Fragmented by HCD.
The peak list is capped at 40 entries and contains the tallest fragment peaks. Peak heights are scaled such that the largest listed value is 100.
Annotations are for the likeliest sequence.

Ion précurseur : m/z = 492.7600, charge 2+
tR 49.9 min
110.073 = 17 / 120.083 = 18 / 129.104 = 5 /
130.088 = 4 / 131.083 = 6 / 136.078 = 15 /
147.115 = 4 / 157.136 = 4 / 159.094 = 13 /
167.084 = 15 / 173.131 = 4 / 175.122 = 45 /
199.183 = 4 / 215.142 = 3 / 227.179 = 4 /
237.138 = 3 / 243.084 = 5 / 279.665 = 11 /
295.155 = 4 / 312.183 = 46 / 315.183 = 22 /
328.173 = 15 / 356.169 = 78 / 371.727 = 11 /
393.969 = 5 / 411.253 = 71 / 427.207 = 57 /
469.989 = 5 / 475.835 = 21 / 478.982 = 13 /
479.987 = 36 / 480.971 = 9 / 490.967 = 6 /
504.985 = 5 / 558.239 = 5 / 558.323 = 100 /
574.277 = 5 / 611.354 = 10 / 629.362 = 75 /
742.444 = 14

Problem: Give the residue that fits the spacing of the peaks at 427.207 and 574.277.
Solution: Spacing 147.070 -> phenylalanine (F), residue mass 147.068.

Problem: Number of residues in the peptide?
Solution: Its length is 8 residues.

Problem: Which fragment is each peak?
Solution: 175.122 is y(1) +R | 312.183 is y(2) +H | 411.253 is y(3) +V | 558.323 is y(4) +F | 279.665 is y(4)(2+) | 629.362 is y(5) +A | 315.183 is y(5)(2+) | 742.444 is y(6) +L | 371.727 is y(6)(2+) | 243.084 is b(2) +(-17.03)-QM | 356.169 is b(3) +L | 427.207 is b(4) +A | 574.277 is b(5) +F | 295.155 is y(2)-NH3 | 328.173 is a(3) | 237.138 is VH internal | 110.073 is imm H | 120.083 is imm F

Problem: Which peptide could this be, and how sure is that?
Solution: (-17.03)-QMLAFVHR
Estimated probability: 0.99

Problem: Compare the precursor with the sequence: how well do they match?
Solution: Since the calculated m/z is 492.7578, the error works out to +4.4 ppm.

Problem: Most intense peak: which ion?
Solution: m/z 558.323 = y(4); the last 4 residues (FVHR), charge 1+.